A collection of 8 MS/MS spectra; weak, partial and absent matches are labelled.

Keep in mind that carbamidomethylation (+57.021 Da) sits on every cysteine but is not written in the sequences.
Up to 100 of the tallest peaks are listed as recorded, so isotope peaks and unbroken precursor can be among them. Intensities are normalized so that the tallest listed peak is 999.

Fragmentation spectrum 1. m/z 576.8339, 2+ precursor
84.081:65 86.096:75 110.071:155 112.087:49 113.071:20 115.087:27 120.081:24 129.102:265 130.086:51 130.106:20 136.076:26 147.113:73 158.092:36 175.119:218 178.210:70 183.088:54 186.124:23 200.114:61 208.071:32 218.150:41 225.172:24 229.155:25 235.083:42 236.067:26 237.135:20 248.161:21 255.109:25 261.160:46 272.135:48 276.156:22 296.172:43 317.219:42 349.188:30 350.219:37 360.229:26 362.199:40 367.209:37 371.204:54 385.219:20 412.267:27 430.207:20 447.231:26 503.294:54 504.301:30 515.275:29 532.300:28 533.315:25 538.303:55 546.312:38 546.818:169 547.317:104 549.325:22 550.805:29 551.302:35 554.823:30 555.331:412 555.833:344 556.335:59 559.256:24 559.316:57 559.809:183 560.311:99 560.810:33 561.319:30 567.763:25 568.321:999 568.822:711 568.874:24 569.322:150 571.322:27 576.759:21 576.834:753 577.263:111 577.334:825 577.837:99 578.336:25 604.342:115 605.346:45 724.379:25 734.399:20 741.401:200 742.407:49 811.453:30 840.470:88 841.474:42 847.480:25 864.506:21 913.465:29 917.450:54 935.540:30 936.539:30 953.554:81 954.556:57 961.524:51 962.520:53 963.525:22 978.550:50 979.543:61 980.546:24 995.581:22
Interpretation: [Acetyl]-RIVHTTLNR isolated at M+1 0.90
Mods: acetylation on the N-terminus
Formula: C49H86N18O14
Fragment annotation: y1+ 175.119; y4+ 503.294; y5+ 604.342; y6+ 741.401; y6++ 371.204; y7+ 840.470; y8+ 953.554; y1-NH3+ 158.092; y2-NH3+ 272.135; y3-NH3+ 385.219; y6-NH3+ 724.379; y6-H2O++ 362.199; y8-H2O+ 935.540; int IVH 350.219; imm(L/I) 86.096; imm(H) 110.071; imm(R-NH3) 112.087; y4+ iso1 504.301; y5+ iso1 605.346; y6+ iso1 742.407; y7+ iso1 841.474; y8-H2O+ iso1 936.539; y8+ iso1 954.556

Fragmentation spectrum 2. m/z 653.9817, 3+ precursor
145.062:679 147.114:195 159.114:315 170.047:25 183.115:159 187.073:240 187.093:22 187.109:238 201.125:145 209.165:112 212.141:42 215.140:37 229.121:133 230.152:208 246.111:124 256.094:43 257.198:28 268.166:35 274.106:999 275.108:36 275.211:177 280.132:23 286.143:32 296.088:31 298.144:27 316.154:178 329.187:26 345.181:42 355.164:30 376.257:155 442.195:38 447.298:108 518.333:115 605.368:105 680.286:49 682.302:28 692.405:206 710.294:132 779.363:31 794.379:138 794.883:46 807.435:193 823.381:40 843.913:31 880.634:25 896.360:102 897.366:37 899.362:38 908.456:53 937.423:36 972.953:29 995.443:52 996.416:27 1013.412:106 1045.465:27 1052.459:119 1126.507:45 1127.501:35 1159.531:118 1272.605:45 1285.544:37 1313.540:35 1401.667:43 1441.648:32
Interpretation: no peptide assigned

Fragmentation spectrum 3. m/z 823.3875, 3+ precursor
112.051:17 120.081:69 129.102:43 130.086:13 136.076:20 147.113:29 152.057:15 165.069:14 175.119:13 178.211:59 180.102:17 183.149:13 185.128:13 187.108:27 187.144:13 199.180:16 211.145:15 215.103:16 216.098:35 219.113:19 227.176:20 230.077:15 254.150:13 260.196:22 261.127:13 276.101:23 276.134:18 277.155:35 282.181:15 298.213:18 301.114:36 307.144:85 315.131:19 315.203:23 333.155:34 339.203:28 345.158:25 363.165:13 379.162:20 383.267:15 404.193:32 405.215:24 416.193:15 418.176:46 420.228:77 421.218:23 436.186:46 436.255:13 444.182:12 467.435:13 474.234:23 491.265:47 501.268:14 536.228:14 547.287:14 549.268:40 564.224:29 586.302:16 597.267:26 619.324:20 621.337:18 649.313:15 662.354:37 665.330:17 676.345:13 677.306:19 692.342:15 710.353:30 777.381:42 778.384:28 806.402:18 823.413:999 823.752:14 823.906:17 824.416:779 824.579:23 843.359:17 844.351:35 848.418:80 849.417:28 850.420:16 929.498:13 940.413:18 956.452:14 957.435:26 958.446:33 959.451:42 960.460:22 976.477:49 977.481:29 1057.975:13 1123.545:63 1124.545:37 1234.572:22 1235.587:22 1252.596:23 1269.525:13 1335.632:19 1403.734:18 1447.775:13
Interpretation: VDGGASQNN[Deamidated]LLM[Oxidation]QFQADLLECK 0.35; alternatively VDGGASQNNLLM[Oxidation]Q[Deamidated]FQADLLECK 0.30; alternatively VDGGASQN[Deamidated]NLLM[Oxidation]QFQADLLECK 0.25
Positional isomers that this scan does not fully resolve.
Fragment annotation for the first candidate: y1+ 147.113; y2+ 307.144; y3+ 436.186; y4+ 549.268; y5+ 662.354; y6+ 777.381; y7+ 848.418; y8+ 976.477; y9+ 1123.545; b2+ 215.103; b9+ 844.351; b10+ 957.435; y1-H2O+ 129.102; y1-NH3+ 130.086; y3-H2O+ 418.176; y8-NH3+ 959.451; y10-NH3+ 1234.572; b7-H2O+ 597.267; a2+ 187.108; int GAS 216.098; int DGG 230.077; int DGGA 301.114; int QAD 315.131; int QFQ 404.193; imm(F) 120.081; y6+ iso1 778.384; y7+ iso1 849.417; y7+ iso2 850.420; y8-NH3+ iso1 960.460; y8+ iso1 977.481; y9+ iso1 1124.545; y10-NH3+ iso1 1235.587

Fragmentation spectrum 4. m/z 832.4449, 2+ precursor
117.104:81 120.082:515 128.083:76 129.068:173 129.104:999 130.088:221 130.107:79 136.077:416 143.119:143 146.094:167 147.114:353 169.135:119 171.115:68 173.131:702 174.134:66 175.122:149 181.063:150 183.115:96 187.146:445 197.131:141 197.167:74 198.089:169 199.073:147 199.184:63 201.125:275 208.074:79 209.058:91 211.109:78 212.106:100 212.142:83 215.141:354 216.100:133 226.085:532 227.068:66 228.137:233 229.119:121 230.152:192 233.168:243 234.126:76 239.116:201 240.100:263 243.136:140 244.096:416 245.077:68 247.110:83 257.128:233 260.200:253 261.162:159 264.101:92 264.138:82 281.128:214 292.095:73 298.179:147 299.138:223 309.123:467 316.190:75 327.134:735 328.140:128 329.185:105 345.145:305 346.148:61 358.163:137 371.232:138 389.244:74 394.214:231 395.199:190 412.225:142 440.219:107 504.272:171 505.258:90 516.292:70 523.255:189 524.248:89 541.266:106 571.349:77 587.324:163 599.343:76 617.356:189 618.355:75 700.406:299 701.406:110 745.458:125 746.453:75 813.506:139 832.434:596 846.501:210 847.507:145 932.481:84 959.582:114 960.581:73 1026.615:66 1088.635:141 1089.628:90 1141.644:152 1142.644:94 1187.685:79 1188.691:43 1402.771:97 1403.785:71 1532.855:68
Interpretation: none found

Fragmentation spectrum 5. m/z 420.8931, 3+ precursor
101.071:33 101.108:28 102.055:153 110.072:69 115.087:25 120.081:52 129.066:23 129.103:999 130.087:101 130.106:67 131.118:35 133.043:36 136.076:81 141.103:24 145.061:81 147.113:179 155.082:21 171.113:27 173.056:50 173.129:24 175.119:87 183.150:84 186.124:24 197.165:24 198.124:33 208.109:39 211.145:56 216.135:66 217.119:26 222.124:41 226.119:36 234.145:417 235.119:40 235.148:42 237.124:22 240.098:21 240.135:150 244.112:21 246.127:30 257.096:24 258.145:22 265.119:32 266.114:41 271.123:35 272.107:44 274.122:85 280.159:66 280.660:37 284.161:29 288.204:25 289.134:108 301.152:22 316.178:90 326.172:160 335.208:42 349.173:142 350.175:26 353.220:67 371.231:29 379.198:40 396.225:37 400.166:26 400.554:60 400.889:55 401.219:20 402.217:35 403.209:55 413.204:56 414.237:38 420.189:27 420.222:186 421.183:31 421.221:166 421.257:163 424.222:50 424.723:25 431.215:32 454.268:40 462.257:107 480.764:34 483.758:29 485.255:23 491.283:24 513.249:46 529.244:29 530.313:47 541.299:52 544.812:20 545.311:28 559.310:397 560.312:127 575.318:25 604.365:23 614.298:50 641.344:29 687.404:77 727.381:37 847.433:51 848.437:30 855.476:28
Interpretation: [Acetyl]-EKLCKPLDSK isolated at M+1 0.99
Mods: acetylation on the N-terminus
Formula: C54H94N14O18S
Fragment annotation: y1+ 147.113; y2+ 234.145; y3+ 349.173; y4+ 462.257; y5+ 559.310; y5++ 280.159; y6+ 687.404; y7+ 847.433; y7++ 424.222; y8++ 480.764; y9++ 544.812; y1-H2O+ 129.103; y1-NH3+ 130.087; y2-H2O+ 216.135; y2-NH3+ 217.119; y5-H2O+ 541.299; int PLD 326.172; int KLC 402.217; int PLDS 413.204; int KPLD 454.268; int KLCK 530.313; imm(K) 101.108; imm(E) 102.055; imm(C(cam)) 133.043; y1-H2O+ iso1 130.106; y2+ iso1 235.148; y5++ iso1 280.660; y3+ iso1 350.175; y7++ iso1 424.723; y9++ iso1 545.311; y5+ iso1 560.312; y7+ iso1 848.437

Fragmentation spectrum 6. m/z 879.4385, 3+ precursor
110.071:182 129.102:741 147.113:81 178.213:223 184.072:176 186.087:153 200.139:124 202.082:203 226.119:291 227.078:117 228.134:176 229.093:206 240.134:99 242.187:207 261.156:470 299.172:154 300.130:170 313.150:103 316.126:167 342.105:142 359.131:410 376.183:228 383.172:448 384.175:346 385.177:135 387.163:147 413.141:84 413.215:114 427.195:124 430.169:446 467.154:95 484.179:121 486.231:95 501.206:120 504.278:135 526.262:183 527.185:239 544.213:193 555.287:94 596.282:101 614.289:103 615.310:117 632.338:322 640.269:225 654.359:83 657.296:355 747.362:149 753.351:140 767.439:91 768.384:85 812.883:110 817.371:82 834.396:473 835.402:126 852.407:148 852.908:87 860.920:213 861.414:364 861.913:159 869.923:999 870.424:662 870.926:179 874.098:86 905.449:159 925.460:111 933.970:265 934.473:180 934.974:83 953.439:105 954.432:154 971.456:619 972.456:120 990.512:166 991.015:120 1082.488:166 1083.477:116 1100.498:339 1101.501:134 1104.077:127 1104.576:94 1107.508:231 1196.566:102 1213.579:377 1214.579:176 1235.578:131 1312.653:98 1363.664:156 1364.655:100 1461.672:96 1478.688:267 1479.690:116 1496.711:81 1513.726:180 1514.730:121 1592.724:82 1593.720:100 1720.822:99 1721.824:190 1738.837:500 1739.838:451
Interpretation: [Acetyl]-SN[Deamidated]NANILKPQSNVLEHSDQKDNK 0.75; alternatively [Acetyl]-SNN[Deamidated]ANILKPQSNVLEHSDQKDNK 0.25
Positional isomers that this scan does not fully resolve.
Fragment annotation for the first candidate: y1+ 147.113; y2+ 261.156; y3+ 376.183; y4+ 504.278; y5+ 632.338; y6+ 747.362; y7+ 834.396; y8+ 971.456; y8++ 486.231; y9+ 1100.498; y10+ 1213.579; y11+ 1312.653; y13+ 1513.726; y15+ 1738.837; y15++ 869.923; y16++ 933.970; y17++ 990.512; y19++ 1104.077; y1-H2O+ 129.102; y5-NH3+ 615.310; y7-NH3+ 817.371; y8-H2O+ 953.439; y8-NH3+ 954.432; y9-H2O+ 1082.488; y9-NH3+ 1083.477; y10-NH3+ 1196.566; y13-NH3+ 1496.711; y14-NH3++ 812.883; y15-H2O+ 1720.822; y15-NH3+ 1721.824; y15-H2O++ 860.920; y15-NH3++ 861.414; y16-NH3++ 925.460; int SN-H2O 184.072; int NA 186.087; int NI-CO 200.139; int SN 202.082; int PQ 226.119; int NI 228.134; int LK 242.187; int ANI 299.172; int NAN 300.130; int PQS 313.150; int NANI 413.215; int PQSN 427.195; int PQSNV 526.262; imm(H) 110.071; y7+ iso1 835.402; y15-NH3++ iso1 861.913; y15++ iso1 870.424; y15++ iso2 870.926; y16++ iso1 934.473; y16++ iso2 934.974; y8+ iso1 972.456; y17++ iso1 991.015; y9+ iso1 1101.501; y19++ iso1 1104.576; y10+ iso1 1214.579; y13+ iso1 1514.730; y15+ iso1 1739.838

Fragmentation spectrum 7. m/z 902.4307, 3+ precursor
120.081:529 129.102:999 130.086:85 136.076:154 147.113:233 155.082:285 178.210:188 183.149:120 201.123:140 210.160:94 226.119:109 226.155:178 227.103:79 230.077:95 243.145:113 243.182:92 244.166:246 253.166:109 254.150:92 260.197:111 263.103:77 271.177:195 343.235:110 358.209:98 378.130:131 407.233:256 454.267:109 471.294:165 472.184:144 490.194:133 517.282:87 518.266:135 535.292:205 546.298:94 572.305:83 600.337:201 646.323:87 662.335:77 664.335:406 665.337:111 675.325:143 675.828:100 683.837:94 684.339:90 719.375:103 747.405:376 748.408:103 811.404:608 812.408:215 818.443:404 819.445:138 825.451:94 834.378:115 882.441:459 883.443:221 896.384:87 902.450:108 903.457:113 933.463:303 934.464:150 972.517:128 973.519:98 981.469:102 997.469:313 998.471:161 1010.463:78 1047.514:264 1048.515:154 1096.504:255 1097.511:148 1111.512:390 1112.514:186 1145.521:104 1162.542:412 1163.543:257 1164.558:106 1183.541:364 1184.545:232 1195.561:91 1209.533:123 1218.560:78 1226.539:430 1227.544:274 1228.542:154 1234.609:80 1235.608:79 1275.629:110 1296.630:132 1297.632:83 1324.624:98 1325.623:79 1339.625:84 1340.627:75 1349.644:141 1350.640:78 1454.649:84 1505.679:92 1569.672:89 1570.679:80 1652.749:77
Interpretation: [Acetyl]-KVSIN[Deamidated]KEFFDDLDNDAFEQM[Oxidation]IK 0.99
Mods: acetylation on the N-terminus, deamidation on N5 and oxidation on M20
Formula: C120H181N27O42S
Fragment annotation: y1+ 147.113; y2+ 260.197; y3+ 407.233; y4+ 535.292; y5+ 664.335; y6+ 811.404; y7+ 882.441; y8+ 997.469; y9+ 1111.512; y10+ 1226.539; y11+ 1339.625; y12+ 1454.649; y13+ 1569.672; b11++ 683.837; y1-H2O+ 129.102; y1-NH3+ 130.086; y3-CH4SO+ 343.235; y4-CH4SO+ 471.294; y4-H2O+ 517.282; y4-NH3+ 518.266; y5-CH4SO+ 600.337; y5-H2O+ 646.323; y6-CH4SO+ 747.405; y7-CH4SO+ 818.443; y8-CH4SO+ 933.463; y9-CH4SO+ 1047.514; y10-CH4SO+ 1162.542; y11-CH4SO+ 1275.629; y13-CH4SO+ 1505.679; y14-CH4SO+ 1652.749; b10-NH3+ 1234.609; b11-NH3++ 675.325; int FDD 378.130; imm(F) 120.081; y5+ iso1 665.337; b11-NH3++ iso1 675.828; b11++ iso1 684.339; y6-CH4SO+ iso1 748.408; y6+ iso1 812.408; y7-CH4SO+ iso1 819.445; y7+ iso1 883.443; y8-CH4SO+ iso1 934.464; y8+ iso1 998.471; y9-CH4SO+ iso1 1048.515; y9+ iso1 1112.514; y10-CH4SO+ iso1 1163.543; y10-CH4SO+ iso2 1164.558; y10+ iso1 1227.544; y10+ iso2 1228.542; b10-NH3+ iso1 1235.608; y11+ iso1 1340.627; y13+ iso1 1570.679

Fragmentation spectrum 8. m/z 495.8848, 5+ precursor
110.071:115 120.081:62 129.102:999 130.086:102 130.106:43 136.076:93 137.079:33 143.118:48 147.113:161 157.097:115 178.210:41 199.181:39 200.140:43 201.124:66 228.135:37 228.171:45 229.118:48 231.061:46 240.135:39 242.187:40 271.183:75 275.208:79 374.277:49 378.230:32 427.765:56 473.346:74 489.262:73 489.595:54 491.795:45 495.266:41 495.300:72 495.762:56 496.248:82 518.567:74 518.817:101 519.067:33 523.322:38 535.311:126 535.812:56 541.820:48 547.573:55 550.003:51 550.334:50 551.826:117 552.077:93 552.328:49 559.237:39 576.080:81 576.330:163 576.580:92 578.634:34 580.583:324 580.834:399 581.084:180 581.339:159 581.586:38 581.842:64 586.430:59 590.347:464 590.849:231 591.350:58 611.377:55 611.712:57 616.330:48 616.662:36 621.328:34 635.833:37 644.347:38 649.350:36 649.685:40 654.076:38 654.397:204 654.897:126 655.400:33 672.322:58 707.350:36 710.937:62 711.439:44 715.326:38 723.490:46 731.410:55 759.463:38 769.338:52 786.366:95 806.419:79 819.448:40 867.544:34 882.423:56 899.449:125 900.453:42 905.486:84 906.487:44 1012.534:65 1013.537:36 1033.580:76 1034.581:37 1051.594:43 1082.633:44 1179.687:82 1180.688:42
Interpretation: [Acetyl]-LDDEKALNIIKPSQGSHLVVKK isolated at M+1 0.70; alternatively [Acetyl]-LDDEKALN[Deamidated]IIKPSQGSHLVVKK 0.20; alternatively LDDEKALNIIK[Acetyl]PSQGSHLVVKK isolated at M+1 0.05
Fragment annotation for the first candidate: y1+ 147.113; y2+ 275.208; y3+ 374.277; y4+ 473.346; y5+ 586.430; y6+ 723.490; y8+ 867.544; y10+ 1082.633; y10++ 541.820; y11+ 1179.687; y11++ 590.347; y12++ 654.397; y13++ 710.937; y15+++ 550.003; y17+++ 611.377; y18+++ 654.076; y1-H2O+ 129.102; y1-NH3+ 130.086; b13-H2O++ 731.410; imm(H) 110.071; y1-H2O+ iso1 130.106; y15+++ iso1 550.334; y11++ iso1 590.849; y11++ iso2 591.350; y17+++ iso1 611.712; y12++ iso1 654.897; y12++ iso2 655.400; y13++ iso1 711.439; y11+ iso1 1180.688

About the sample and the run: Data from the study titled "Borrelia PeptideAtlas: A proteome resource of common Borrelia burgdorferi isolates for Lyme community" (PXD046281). The sample was sourced from Borreliella burgdorferi.